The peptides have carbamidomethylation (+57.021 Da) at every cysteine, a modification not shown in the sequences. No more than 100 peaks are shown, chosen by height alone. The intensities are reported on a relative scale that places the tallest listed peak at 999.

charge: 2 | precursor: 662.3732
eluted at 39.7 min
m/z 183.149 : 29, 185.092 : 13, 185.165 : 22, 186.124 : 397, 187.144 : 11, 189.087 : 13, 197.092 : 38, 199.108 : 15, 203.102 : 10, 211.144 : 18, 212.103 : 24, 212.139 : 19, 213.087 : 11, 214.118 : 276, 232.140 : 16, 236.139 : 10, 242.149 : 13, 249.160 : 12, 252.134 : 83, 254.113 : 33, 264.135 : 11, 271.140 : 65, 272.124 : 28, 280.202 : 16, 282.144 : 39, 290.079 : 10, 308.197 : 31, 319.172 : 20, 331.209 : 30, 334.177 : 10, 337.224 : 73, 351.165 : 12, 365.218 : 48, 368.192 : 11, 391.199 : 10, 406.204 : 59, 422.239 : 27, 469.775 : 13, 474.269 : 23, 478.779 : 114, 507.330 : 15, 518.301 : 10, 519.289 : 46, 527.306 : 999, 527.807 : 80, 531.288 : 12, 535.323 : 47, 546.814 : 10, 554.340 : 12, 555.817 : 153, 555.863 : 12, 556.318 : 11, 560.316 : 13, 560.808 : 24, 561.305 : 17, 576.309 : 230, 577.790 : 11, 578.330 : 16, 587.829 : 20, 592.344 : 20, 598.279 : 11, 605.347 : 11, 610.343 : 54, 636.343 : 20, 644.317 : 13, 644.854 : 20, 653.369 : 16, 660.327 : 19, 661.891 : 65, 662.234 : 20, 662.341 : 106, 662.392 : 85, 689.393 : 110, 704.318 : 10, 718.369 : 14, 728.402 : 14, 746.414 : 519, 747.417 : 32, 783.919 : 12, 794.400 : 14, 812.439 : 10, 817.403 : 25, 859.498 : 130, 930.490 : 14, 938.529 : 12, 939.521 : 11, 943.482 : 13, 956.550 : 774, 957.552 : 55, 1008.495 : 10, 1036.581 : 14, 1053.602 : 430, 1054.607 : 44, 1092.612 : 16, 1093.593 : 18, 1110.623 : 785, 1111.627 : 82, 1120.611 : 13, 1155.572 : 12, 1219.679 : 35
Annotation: internal PI-CO (183.149); a2+ (186.124); b2-NH3+ (197.092); internal PI (211.144); b2+ (214.118); y2+ (232.140); internal GPP (252.134); b3-NH3+ (254.113); b3+ (271.140); internal PPI (308.197); y3+ (319.172); b4-NH3+ (351.165); internal GPPI (365.218); b4+ (368.192); y4+ (406.204); y10-H2O++ (469.775); y10++ (478.779); y11-H2O++ (518.301); y5+ (519.289); y11++ (527.306); y11++ M+1 (527.807); internal PPIGLG (535.323); y12-H2O++ (546.814); y12++ (555.817); y12++ M+1 (556.318); b6-H2O+ (560.316); y6+ (576.309); b6+ (578.330); y13++ (605.347); prec-H2O++ (653.369); y7+ (689.393); y8-H2O+ (728.402); y8+ (746.414); y8+ M+1 (747.417); y9+ (859.498); y10-NH3+ (939.521); y10+ (956.550); y10+ M+1 (957.552); y11-NH3+ (1036.581); y11+ (1053.602); y11+ M+1 (1054.607); b12+ (1092.612); y12-NH3+ (1093.593); y12+ (1110.623); y12+ M+1 (1111.627)
Suggested sequence: NVGPPIGLGLSSGR (confidence 0.99)
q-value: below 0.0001
Protein match: non-specific serine/threonine protein kinase (CTHT_0017950, G0S2P3)
Position in protein: 467-480

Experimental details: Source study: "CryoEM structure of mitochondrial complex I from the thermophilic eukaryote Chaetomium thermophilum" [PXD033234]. Origin (species): Thermochaetoides thermophila. Recorded for this sample: material: purified mitochondrial complex I. enzyme=trypsin. The peptide ions were fragmented by HCD; the mass spectrometer was Orbitrap Fusion Lumos.